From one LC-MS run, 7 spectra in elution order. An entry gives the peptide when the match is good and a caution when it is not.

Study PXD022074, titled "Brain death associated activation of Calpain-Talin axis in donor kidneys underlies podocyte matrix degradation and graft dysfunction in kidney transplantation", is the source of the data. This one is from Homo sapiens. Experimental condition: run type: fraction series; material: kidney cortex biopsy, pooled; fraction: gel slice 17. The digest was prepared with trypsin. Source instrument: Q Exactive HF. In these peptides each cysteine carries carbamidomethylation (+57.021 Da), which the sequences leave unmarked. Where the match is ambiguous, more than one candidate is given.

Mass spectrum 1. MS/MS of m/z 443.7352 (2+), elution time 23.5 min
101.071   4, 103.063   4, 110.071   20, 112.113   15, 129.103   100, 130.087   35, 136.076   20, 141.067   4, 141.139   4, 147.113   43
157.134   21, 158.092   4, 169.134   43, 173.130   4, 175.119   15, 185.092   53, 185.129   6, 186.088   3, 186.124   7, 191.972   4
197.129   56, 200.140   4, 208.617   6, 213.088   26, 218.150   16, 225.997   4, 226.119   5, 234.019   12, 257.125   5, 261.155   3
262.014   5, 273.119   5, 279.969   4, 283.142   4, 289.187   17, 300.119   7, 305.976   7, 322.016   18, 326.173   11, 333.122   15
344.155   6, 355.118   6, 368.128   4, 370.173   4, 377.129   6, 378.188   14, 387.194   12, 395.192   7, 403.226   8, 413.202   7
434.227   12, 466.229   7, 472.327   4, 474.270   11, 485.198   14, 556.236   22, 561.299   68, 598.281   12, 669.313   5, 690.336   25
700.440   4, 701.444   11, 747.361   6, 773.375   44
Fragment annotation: y1 +K = 147.113; y2 +A = 218.150; y3 +A = 289.187; y4 +N = 403.226; y5 +A = 474.270; y6 +S = 561.299; y7 +E = 690.336; y8 +G = 747.361; b2 +[+26.0157]-LG = 197.129; b3 +E = 326.173; b4 +S = 413.202; b6 +AN = 598.281; b7 +A = 669.313; y1-H2O = 129.103; y1-NH3 = 130.087; y2-H2O = 200.140; b4-H2O = 395.192; b5-H2O = 466.229; a1 = 112.113; a2 = 169.134; int AN-CO = 158.092; int AN = 186.088; int ANA = 257.125; int SAN = 273.119; int SANA = 344.155
Likeliest peptide: [+26.0157]-LGESANAAK, probable
Order taken from the database: none

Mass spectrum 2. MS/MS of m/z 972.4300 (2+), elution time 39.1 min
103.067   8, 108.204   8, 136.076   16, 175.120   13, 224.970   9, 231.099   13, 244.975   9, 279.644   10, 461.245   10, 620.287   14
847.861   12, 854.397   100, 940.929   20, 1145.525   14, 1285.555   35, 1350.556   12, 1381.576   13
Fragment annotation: y1 +R = 175.120; y5 = 620.287; y7 +PH = 854.397; y9 +YQ = 1145.525; int TE = 231.099; imm. Y = 136.076
Likeliest peptide: YSTELGM[+15.9949]YQPHCGLDR at M+1, probable
Order taken from the database: Y1-M7, Y8-Q9, P10-H11, C12-D15

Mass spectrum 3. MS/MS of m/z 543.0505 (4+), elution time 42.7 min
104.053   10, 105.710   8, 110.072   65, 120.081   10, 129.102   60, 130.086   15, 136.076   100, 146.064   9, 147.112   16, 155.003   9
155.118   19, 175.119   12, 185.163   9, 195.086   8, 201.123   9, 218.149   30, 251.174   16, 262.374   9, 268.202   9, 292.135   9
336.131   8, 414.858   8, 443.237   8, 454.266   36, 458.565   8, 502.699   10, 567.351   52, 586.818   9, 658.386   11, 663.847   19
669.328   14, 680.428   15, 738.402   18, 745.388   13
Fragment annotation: y1 +K = 147.112; y2 +A = 218.149; y6 = 669.328; y11(2+) = 586.818; y13(2+) +PG = 663.847; y14(2+) +Y = 745.388; b2 +[+26.0157]-IK = 268.202; b4 +AD = 454.266; b5 +I = 567.351; b6 +I = 680.428; y1-H2O = 129.102; y1-NH3 = 130.086; y2-NH3 = 201.123; b2-NH3 = 251.174; int GH = 195.086; imm. H = 110.072; imm. Y = 136.076
Likeliest peptide: [+26.0157]-IKADIIYPGHGPVIHNAEAK, possible

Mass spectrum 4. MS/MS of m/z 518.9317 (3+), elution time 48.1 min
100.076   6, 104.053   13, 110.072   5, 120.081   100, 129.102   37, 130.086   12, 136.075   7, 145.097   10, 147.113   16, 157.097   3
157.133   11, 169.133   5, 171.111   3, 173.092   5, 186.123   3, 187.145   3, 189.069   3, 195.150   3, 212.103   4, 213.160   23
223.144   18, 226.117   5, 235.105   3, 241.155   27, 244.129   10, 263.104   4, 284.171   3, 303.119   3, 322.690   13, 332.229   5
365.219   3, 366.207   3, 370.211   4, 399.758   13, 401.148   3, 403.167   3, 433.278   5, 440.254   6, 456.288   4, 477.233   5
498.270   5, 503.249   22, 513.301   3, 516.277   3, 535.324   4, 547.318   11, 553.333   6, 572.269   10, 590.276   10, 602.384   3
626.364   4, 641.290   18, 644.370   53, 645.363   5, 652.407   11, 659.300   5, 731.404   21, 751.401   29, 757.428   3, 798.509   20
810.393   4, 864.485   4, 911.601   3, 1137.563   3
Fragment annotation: y1 +K = 147.113; y3 +GK = 332.229; y4 +T = 433.278; y5 +N = 547.318; y6 +P = 644.370; y6(2+) = 322.690; y7 +S = 731.404; y7(2+) = 366.207; b2 +[+26.0157]-LT = 241.155; b4 +FD = 503.249; b5 +S = 590.276; y1-H2O = 129.102; y1-NH3 = 130.086; y6-H2O = 626.364; b2-H2O = 223.144; b3-H2O = 370.211; b5-H2O = 572.269; b6-H2O = 659.300; a2 = 213.160; int GK = 186.123; int PN = 212.103; int SF = 235.105; int FD = 263.104; int PNTGK = 498.270; imm. F = 120.081
Likeliest peptide: [+26.0157]-LTFDSSFSPNTGKK, probable
Order taken from the database: L1-T2, F3-D4, S6-F7, G12-K13

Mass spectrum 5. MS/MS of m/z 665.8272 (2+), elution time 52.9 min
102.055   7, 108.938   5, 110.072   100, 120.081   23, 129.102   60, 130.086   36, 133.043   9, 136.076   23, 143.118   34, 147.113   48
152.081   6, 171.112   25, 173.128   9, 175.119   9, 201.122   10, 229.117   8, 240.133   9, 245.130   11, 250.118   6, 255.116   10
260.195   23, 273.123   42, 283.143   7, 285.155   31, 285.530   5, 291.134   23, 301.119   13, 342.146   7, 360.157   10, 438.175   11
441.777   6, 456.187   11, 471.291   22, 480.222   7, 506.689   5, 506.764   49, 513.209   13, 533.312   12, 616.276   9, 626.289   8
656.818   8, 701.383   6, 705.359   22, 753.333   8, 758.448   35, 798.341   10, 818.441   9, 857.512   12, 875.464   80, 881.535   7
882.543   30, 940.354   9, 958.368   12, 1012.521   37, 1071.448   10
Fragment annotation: y1 +K = 147.113; y2 +I = 260.195; y4 +CI = 533.312; y6 +GD = 705.359; y7 +L = 818.441; y8 +G = 875.464; y9 +H = 1012.521; y9(2+) = 506.764; b3 +[+42.0106]-EFH = 456.187; b4 +G = 513.209; b5 +L = 626.289; b7 +GD = 798.341; b8 +C = 958.368; b9 +I = 1071.448; y1-H2O = 129.102; y1-NH3 = 130.086; b2-H2O = 301.119; b3-H2O = 438.175; b8-H2O = 940.354; a2 = 291.134; precursor-H2O(2+) = 656.818; int GL-CO = 143.118; int GL = 171.112; imm. E = 102.055; imm. H = 110.072; imm. F = 120.081; imm. C(cam) = 133.043
Likeliest peptide: [+42.0106]-EFHGLGDCIIK, possible

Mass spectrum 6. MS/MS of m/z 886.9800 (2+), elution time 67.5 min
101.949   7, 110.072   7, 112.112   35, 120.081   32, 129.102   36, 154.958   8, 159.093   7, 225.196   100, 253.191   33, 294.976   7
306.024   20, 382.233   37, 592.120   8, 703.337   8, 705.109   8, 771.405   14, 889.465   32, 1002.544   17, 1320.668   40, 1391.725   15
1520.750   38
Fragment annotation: y7 = 889.465; y8 +I = 1002.544; y11 +GNF = 1320.668; y12 +A = 1391.725; y13 +E = 1520.750; b2 +[+26.0157]-LL = 253.191; b3 +E = 382.233; b7 = 771.405; y1-H2O = 129.102; a1 = 112.112; a2 = 225.196; imm. F = 120.081
Likeliest peptide: [+26.0157]-LLEAGNFICQALNRK, unlikely

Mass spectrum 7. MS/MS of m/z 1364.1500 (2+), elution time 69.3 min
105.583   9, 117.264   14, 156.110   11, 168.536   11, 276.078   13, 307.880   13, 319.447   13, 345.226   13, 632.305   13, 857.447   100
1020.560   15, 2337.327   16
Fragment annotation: y3 +VAR = 345.226; y6 +GDD = 632.305; y8 +PK = 857.447
Likeliest peptide: MFTAGIDLMDM[+15.9949]ASDILQPKGDDVAR at M+1, unlikely; alternatively MFTAGIDLM[+15.9949]DMASDILQPKGDDVAR at M+1, unlikely; alternatively M[+15.9949]FTAGIDLMDMASDILQPKGDDVAR at M+1, unlikely
Too few site-determining ions to place the modification firmly.